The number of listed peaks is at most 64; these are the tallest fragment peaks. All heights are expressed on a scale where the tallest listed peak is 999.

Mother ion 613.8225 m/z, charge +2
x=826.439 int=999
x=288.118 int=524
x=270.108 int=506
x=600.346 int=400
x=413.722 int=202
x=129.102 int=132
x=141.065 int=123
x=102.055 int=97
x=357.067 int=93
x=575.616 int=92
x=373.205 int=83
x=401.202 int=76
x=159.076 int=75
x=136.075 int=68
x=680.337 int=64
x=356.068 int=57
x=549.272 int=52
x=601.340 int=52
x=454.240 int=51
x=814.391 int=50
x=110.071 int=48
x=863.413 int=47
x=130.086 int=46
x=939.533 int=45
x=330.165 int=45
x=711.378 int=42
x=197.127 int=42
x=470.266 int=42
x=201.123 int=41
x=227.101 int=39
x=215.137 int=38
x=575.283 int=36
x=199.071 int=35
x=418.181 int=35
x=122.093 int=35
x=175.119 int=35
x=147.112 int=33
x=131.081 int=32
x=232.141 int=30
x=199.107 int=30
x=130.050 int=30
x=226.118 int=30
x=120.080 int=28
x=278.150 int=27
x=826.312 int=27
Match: ASEIPEPNK(gg)K
Confidence: 0.99
Elemental formula: C52H87N15O19; Error: +0.1 ppm; Matched intensity: 78%; Residues whose order the peaks leave open: A1-S2, P5-E6, P7-K9
Explained peaks:
102.06	imm. E
129.10	y1-18
130.09	y1-17
131.08	a2
141.07	b2-18
147.11	y1
159.08	b2
199.11	int. PE-28
227.10	int. PE
270.11	b3-18
288.12	b3
330.17	int. SEI
373.21	a4
401.20	b4
413.72	y6^2
454.24	int. PNK(gg)
470.27	y7^2
600.35	y4
680.34	int. PEPNK(gg)
711.38	y5-18
826.44	y6
939.53	y7

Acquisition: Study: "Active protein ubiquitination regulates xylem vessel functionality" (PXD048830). This sample is of Arabidopsis thaliana origin. Sample conditions: material: seedling; treatment: dexamethasone (DEX); dose: 10 uM; time: 6 h; medium: Murashige and Skoog medium; extract: ubiquitin remnant (K-ε-GG) peptide immunoprecipitation. Enzyme: trypsin. Run on Q Exactive Plus, fragmented with HCD.